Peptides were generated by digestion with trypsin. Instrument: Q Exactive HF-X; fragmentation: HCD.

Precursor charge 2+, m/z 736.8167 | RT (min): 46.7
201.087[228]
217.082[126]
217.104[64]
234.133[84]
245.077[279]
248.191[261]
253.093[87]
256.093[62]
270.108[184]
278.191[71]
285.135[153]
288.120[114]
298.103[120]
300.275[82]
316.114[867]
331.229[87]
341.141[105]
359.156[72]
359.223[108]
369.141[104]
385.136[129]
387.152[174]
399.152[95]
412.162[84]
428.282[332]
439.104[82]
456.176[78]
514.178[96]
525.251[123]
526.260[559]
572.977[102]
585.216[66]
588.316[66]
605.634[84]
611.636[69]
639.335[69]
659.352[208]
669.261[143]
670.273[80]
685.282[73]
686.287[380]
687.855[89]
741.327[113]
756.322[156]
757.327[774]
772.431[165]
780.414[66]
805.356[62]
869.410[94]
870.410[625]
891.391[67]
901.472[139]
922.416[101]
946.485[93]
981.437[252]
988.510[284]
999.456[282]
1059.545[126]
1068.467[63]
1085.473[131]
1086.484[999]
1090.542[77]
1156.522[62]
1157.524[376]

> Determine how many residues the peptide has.
A total of 13 residues.

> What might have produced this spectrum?
ADEASELAC(cam)PT(ph)PK(+4) - secure

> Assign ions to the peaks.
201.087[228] [int EA]
217.082[126] [int SE]
217.104[64] [?]
234.133[84] [?]
245.077[279] [int DE]
248.191[261] [y2]
253.093[87] [?]
256.093[62] [?]
270.108[184] [?]
278.191[71] [?]
285.135[153] [?]
288.120[114] [a3]
298.103[120] [b3-H2O]
300.275[82] [?]
316.114[867] [b3]
331.229[87] [y3-H3PO4]
341.141[105] [?]
359.156[72] [a4]
359.223[108] [?]
369.141[104] [b4-H2O]
385.136[129] [?]
387.152[174] [b4]
399.152[95] [?]
412.162[84] [?]
428.282[332] [y4-H3PO4]
439.104[82] [int C(cam)PT(ph)]
456.176[78] [b5-H2O]
514.178[96] [?]
525.251[123] [?]
526.260[559] [y4]
572.977[102] [?]
585.216[66] [b6-H2O]
588.316[66] [y5-H3PO4]
605.634[84] [?]
611.636[69] [?]
639.335[69] [?]
659.352[208] [y6-H3PO4]
669.261[143] [y5-NH3]
670.273[80] [?]
685.282[73] [?]
686.287[380] [y5]
687.855[89] [?]
741.327[113] [?]
756.322[156] [?]
757.327[774] [y6]
772.431[165] [y7-H3PO4]
780.414[66] [?]
805.356[62] [?]
869.410[94] [?]
870.410[625] [y7]
891.391[67] [?]
901.472[139] [y8-H3PO4]
922.416[101] [?]
946.485[93] [?]
981.437[252] [y8-H2O]
988.510[284] [y9-H3PO4]
999.456[282] [y8]
1059.545[126] [y10-H3PO4]
1068.467[63] [y9-H2O]
1085.473[131] [?]
1086.484[999] [y9]
1090.542[77] [?]
1156.522[62] [?]
1157.524[376] [y10]